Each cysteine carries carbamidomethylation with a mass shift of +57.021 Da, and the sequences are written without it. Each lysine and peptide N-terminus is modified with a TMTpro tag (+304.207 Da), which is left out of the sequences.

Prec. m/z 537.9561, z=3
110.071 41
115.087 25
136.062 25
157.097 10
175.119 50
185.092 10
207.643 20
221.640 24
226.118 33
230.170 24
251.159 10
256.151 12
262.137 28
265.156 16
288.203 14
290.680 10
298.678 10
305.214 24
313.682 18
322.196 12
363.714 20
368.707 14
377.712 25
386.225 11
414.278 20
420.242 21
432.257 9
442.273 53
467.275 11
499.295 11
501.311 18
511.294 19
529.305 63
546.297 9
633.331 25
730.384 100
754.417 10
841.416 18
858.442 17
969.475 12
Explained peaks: {"175.12": "y_1", "288.20": "y_2", "432.26": "y_4", "546.30": "y_5", "633.33": "y_6", "730.38": "y_7", "858.44": "y_8", "442.27": "b_1", "221.64": "b_1^2", "529.31": "b_2", "265.16": "b_2^2", "313.68": "b_3^2", "754.42": "b_4", "377.71": "b_4^2", "841.42": "y_8-17", "969.48": "y_9-17", "511.29": "b_2-18", "256.15": "b_2-18^2", "368.71": "b_4-18^2", "414.28": "a_1", "501.31": "a_2", "157.10": "internal SP-28", "185.09": "internal SP", "226.12": "internal PQ", "110.07": "Imm-H", "305.21": "tag ion"}
Shortlist:
#1 HSPQQPSNGSLR: 99%
Molecular formula: C61[13C]7H111N21[15N]2O22
Calculated monoisotopic mass: 1610.8450 Da
Share of listed intensity explained: 73%
Protein: Tight junction protein 1 (TJP1, Q07157)
Protein positions: 328-339
Measured neutral mass: 1610.846 Da

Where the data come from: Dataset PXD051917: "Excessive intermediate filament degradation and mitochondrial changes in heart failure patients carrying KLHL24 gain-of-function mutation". The sample comes from Homo sapiens. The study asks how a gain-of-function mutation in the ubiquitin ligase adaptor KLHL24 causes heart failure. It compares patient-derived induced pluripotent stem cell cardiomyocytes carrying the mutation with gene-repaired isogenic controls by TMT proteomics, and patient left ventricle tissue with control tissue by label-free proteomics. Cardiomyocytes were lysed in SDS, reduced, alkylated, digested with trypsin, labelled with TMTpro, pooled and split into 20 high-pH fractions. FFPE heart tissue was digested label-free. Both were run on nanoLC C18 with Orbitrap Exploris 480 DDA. The enzyme used for digestion was trypsin. Mass spectrometer: Orbitrap Exploris 480. Fragmentation method: HCD.